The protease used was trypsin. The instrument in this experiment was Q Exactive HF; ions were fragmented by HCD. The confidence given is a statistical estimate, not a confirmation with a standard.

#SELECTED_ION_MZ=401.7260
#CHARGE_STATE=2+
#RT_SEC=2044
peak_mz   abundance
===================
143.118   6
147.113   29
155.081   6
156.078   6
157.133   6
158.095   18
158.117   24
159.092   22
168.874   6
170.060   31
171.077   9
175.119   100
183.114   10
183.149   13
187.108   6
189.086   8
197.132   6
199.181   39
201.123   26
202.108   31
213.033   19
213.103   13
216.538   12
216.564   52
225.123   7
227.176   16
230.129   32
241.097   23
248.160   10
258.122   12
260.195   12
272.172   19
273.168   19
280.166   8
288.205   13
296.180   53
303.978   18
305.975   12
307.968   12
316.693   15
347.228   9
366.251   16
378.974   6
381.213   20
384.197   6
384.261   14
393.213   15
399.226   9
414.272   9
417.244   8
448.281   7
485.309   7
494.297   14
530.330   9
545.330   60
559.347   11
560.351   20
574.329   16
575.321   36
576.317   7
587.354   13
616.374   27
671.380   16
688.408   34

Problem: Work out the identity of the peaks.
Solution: y1+ (147.11), imm. W (159.09), a2+ (230.13), y2+ (248.16), b2+ (258.12), y5++ (273.17), y3+ (347.23), prec-NH3++ (393.21), int. PTVT (399.23), y4+ (448.28), y5+ (545.33), y6+ (616.37)

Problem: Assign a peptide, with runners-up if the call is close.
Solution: WAPTVTK
Assignment confidence: 0.99

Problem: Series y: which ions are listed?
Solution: y1, y2, y3, y4, y5 and y6.

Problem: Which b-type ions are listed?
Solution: b2.